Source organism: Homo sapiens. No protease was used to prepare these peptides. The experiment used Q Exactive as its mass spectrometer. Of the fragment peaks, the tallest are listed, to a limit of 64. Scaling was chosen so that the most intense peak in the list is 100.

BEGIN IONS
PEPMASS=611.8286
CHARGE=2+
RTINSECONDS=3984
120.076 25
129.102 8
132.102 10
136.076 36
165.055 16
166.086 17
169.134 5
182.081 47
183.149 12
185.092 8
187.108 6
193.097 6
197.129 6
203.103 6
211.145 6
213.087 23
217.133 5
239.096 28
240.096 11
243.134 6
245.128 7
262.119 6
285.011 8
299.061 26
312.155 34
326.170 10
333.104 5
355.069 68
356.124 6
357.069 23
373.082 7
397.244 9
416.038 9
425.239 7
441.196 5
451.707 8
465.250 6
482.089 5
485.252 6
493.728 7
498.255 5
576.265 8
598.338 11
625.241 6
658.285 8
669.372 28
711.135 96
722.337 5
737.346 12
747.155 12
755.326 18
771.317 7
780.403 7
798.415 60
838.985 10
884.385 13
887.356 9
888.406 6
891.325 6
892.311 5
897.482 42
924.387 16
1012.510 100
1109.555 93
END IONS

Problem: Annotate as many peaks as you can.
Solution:
* 136.08 = Y immonium
* 182.08 = y1
* 183.15 = a2
* 185.09 = internal PD-CO
* 211.15 = b2
* 213.09 = internal PD
* 312.16 = internal PDV
* 326.17 = b3
* 397.24 = a4
* 425.24 = b4
* 441.20 = internal PDVE
* 485.25 = y3
* 598.34 = y4
* 669.37 = y5
* 780.40 = y6-H2O
* 798.42 = y6
* 897.48 = y7
* 1012.51 = y8
* 1109.56 = y9

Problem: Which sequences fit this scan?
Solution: LPDVEALRFY
Assignment confidence: very high
Lower-ranked matches: none close

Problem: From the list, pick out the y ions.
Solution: y1, y3, y4, y5, y6, y7, y8 and y9.

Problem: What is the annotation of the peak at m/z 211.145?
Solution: The m/z 211.145 peak is b2, meaning the first 2 residues (LP), charge 1+.

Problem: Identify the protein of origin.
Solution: Probable E3 ubiquitin-protein ligase HERC4 (HERC4, Q5GLZ8), residues 498 to 507.